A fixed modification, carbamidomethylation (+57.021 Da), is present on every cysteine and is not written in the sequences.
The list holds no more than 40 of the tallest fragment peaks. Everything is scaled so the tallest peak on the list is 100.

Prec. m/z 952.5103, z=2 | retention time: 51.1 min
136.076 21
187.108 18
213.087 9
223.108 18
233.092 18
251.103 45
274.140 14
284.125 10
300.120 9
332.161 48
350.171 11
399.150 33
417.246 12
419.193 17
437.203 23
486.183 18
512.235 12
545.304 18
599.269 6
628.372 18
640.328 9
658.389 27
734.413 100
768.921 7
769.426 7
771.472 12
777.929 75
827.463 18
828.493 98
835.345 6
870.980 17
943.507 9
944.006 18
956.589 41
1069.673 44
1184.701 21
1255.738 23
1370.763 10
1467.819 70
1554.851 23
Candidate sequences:
  YSVSPDADLKGLLQRLE (secure)
Calculated mass: 1903.0051 Da
Share of listed intensity explained: 98%
Peak annotations:
136.076: immonium Y
187.108: internal SV
213.087: internal PD
223.108: a2
233.092: b2-H2O
251.103: b2
274.140: internal SVS
284.125: internal PDA
300.120: internal SPD
332.161: b3-H2O
350.171: b3
399.150: internal PDAD
417.246: y3
419.193: b4-H2O
437.203: b4
512.235: internal PDADL
545.304: y4
628.372: y11++
640.328: internal PDADLK
658.389: y5
734.413: y13++
768.921: y14-H2O++
769.426: y14-H2O++ isotope
771.472: y6
777.929: y14++
827.463: y15++
828.493: y7
835.345: b8
870.980: y16++
943.507: precursor-H2O++
944.006: precursor-NH3++
956.589: y8
1069.673: y9
1184.701: y10
1255.738: y11
1370.763: y12
1467.819: y13
1554.851: y14

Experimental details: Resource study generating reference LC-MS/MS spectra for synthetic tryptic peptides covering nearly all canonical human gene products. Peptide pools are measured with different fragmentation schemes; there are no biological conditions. Conditions of this sample: run type: standard. Fragmentation method: HCD. Source: synthetic peptides.